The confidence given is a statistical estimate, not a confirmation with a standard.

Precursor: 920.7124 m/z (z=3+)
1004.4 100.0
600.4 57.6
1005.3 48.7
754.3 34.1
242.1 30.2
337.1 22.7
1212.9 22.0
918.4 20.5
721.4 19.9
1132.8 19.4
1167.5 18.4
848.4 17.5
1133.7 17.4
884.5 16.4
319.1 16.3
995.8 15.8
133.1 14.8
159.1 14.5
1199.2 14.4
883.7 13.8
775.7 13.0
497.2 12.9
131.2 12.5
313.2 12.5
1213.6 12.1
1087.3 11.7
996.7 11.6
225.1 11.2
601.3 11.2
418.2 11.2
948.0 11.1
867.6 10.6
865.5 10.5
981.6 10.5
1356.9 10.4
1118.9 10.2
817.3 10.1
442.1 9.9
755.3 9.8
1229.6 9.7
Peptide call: IQAEKEENSLEEDYRGDPC[Carbamidomethyl]C[Carbamidomethyl]C[Carbamidomethyl]GT
How sure: strong, 90%
Modifications: carbamidomethylation on C19, carbamidomethylation on C20 and carbamidomethylation on C21
Theoretical neutral mass: 2759.1109 Da
Precursor error: +1.6 ppm
Explained intensity: 44%
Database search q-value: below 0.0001
Protein's organism: Toxoplasma gondii
Precursor neutral mass: 2759.115 Da
Order taken from the database: I1-Q2, K5-R15, G16-D17, P18-C19, C21-T23
Annotated peaks:
1004.4 100.0 b17++
600.4 57.6 unassigned
1005.3 48.7 unassigned
754.3 34.1 y6
242.1 30.2 b2
337.1 22.7 y3
1212.9 22.0 b20++
918.4 20.5 b15++
721.4 19.9 unassigned
1132.8 19.4 b19++
1167.5 18.4 unassigned
848.4 17.5 unassigned
1133.7 17.4 unassigned
884.5 16.4 unassigned
319.1 16.3 y3-H2O
995.8 15.8 unassigned
133.1 14.8 unassigned
159.1 14.5 y2-H2O
1199.2 14.4 unassigned
883.7 13.8 unassigned
775.7 13.0 unassigned
497.2 12.9 y4
131.2 12.5 unassigned
313.2 12.5 b3
1213.6 12.1 unassigned
1087.3 11.7 unassigned
996.7 11.6 unassigned
225.1 11.2 b2-NH3
601.3 11.2 unassigned
418.2 11.2 unassigned
948.0 11.1 unassigned
867.6 10.6 unassigned
865.5 10.5 unassigned
981.6 10.5 unassigned
1356.9 10.4 unassigned
1118.9 10.2 unassigned
817.3 10.1 unassigned
442.1 9.9 b4
755.3 9.8 y6 M+1
1229.6 9.7 unassigned

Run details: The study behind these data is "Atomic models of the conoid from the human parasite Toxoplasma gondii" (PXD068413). The biological source of the sample is Toxoplasma gondii. The protease used was trypsin. Spectra were acquired on Orbitrap Eclipse. The fragment scans are low resolution (about ±0.5 m/z).